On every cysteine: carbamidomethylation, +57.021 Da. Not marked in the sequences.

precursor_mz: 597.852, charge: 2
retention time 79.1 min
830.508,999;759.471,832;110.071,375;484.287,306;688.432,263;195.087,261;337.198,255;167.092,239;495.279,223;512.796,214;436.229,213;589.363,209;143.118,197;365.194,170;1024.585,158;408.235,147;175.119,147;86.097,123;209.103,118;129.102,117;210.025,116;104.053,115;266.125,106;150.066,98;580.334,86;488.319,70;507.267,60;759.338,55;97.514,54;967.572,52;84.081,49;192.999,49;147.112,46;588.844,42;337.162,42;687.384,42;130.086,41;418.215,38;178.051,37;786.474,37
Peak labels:
y1+ +R: 175.119
y4+ +SIL: 488.319
y5+ +T: 589.363
y6+ +V: 688.432
y7+ +A: 759.471
y8+ +A: 830.508
y9+ +H: 967.572
y9++: 484.287
y10+ +G: 1024.585
y10++: 512.796
b4+: 365.194
b5+ +A: 436.229
b6+ +A: 507.267
b5-H2O+: 418.215
a2+: 143.118
a4+: 337.198
a5+: 408.235
p-H2O++: 588.844
int GH-CO: 167.092
int GH: 195.087
int HA: 209.103
int GHA: 266.125
int GHAA: 337.162
L/I immonium: 86.097
H immonium: 110.071
Top candidate: GIGHAAVTSILR (0.99)
Modified residues: none; Molecular formula: C52H91N17O15; Calculated monoisotopic mass: 1193.6881 Da; Share of listed intensity explained: 83%; Cleavages seen: 8 of 11; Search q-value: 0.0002; Neutral mass: 1193.689 Da; Stretches of unproven order: G1-I2, S9-L11

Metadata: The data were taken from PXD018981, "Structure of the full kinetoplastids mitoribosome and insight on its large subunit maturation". The study covers Leishmania tarentolae and Trypanosoma cruzi cruzi. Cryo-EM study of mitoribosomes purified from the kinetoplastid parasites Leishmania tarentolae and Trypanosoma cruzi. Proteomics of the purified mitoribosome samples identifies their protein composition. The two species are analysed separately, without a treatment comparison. Protein cleavage by trypsin. Measurements were performed with Q Exactive as the instrument.